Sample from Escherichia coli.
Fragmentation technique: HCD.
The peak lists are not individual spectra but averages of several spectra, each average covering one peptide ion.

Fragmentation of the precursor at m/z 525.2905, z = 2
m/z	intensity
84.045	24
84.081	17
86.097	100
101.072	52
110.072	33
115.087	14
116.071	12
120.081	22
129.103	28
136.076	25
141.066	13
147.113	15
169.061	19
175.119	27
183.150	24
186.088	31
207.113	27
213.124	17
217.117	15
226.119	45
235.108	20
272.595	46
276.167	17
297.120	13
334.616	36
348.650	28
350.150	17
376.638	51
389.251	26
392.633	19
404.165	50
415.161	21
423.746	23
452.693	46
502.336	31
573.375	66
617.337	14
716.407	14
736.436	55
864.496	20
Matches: {"ANQYALLTR": 0.99}
Elemental formula: C46H76N14O14
Intensity explained: 45%
Backbone bonds with an ion: 7 of 8
Order not shown by the fragments: A1-N2
Peaks accounted for: {"y1": 175.119, "y2": 276.167, "y3": 389.251, "y4": 502.336, "y5": 573.375, "y6": 736.436, "y7": 864.496, "b2": 186.088, "y7-H2O++": 423.746, "b2-NH3": 169.061, "b3-NH3": 297.120, "imm Q-NH3": 84.045, "imm L/I": 86.097, "imm Q": 101.072, "imm Y": 136.076}